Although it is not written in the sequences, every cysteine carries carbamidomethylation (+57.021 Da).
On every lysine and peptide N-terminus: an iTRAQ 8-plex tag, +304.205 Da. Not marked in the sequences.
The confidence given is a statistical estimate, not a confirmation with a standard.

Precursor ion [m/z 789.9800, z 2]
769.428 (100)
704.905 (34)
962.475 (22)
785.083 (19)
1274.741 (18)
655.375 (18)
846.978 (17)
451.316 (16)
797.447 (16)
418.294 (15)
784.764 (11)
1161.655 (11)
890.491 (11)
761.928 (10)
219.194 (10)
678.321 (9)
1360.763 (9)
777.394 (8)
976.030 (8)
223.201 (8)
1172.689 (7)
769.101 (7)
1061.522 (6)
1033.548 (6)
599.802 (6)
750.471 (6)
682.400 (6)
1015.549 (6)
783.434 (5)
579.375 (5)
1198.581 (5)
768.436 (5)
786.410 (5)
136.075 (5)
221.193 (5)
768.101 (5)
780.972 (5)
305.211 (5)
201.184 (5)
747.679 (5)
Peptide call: LTYFWIK (90%)
Modifications: only the fixed ones
Formula: C65[13C]14H119N15[15N]2O16
Organism: Phaeodactylum tricornutum
Precursor neutral mass: 1577.945 Da
Order not shown by the fragments: T2-Y3
Fragment assignments:
ion	m/z
y1	451.316
y3	750.471
y6	1161.655
b1	418.294
b3	682.400
b5	1015.549
p-H2O++	780.972
imm Y	136.075
cleaved tag	305.211

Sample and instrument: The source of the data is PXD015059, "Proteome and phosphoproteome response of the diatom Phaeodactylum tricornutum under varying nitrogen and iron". The sample was obtained from Phaeodactylum tricornutum. Sample conditions: material: cells. Protease: trypsin. The instrument was LTQ Orbitrap Velos.